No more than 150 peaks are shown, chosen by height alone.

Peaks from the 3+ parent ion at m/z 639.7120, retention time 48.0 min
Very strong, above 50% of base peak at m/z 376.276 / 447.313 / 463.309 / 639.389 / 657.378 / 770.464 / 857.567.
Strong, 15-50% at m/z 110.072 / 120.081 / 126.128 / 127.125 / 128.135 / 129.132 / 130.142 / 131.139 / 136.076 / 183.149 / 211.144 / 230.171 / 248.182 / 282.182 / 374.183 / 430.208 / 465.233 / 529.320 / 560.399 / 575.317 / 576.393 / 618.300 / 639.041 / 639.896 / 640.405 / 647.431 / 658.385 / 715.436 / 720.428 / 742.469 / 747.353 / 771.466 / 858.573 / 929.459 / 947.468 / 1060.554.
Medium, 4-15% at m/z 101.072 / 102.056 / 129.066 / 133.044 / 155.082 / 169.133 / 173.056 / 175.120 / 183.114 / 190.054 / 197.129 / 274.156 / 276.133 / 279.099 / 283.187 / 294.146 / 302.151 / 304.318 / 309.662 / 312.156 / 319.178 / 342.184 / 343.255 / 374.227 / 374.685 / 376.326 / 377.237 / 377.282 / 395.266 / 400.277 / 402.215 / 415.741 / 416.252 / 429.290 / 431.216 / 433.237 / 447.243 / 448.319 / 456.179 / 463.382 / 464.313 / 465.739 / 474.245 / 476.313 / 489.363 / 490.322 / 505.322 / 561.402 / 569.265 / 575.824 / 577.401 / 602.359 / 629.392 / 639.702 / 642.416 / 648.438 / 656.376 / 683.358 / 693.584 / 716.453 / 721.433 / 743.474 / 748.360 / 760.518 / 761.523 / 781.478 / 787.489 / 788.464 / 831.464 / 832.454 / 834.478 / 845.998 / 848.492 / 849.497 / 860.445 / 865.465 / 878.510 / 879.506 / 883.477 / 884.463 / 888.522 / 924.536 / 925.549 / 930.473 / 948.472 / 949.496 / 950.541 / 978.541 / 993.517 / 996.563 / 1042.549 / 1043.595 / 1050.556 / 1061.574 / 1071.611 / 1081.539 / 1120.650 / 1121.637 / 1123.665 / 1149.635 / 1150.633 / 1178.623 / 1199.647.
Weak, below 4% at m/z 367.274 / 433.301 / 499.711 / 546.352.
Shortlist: {"(+229.16)-GSPM(+15.99)EISLPIALSK(+229.16)": 0.99}
PTMs: a TMT 6/10/11-plex tag on the N-terminus, oxidation on M4 and a TMT 6/10/11-plex tag on K14 | Formula: C80[13C]8H151N17[15N]2O25S | Bond coverage: 11 of 13 | Source protein: Leukotriene A-4 hydrolase (Lta4h, P30349) | Residues: 84-97 | Taxon: Rattus norvegicus | Residues the ladder does not order: G1-S2, P3-M4
Peak labels:
mz,ion
102.056,E immonium
126.128,reporter ion
127.125,reporter ion
128.135,reporter ion
129.132,reporter ion
130.142,reporter ion
131.139,reporter ion
230.171,tag ion
282.182,internal PIA
283.187,internal PIA 13C
374.227,b(2)
376.276,y(1)
377.282,y(1) 13C
395.266,internal LPIA
429.290,y(6)^2
463.309,y(2)
464.313,y(2) 13C
576.393,y(3)
577.401,y(3) 13C
618.300,b(4)
647.431,y(4)
648.438,y(4) 13C
683.358,b(5)-64
747.353,b(5)
748.360,b(5) 13C
760.518,y(5)
761.523,y(5) 13C
857.567,y(6)
858.573,y(6) 13C
860.445,b(6)
883.477,b(7)-64
929.459,b(7)-18
947.468,b(7)
948.472,b(7) 13C
996.563,b(8)-64
1042.549,b(8)-18
1060.554,b(8)
Probable co-eluting peptide: (+229.16)-GLEQIPGFQC(+57.02)LAK(+229.16), 3+, precursor 640.37. Ions: b(2) 400.277, y(2) 447.313, b(3) 529.320, y(3) 560.399, b(4) 657.378, y(4) 720.428, b(5) 770.464, y(5) 848.492, b(7) 924.536, b(8) 1071.611, y(8) 1149.635

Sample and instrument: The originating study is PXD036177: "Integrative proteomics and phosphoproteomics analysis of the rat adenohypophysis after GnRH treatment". Organism(s): Rattus norvegicus. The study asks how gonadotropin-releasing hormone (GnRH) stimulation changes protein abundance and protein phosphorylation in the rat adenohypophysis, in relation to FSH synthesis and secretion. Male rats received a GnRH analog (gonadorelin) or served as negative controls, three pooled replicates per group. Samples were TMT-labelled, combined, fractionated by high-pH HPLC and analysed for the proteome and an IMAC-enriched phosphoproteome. Sample details: material: adenohypophysis; multiplexed conditions: negative control and GnRH (gonadorelin) treated. Cleaved with trypsin. Setup: Q Exactive HF, HCD.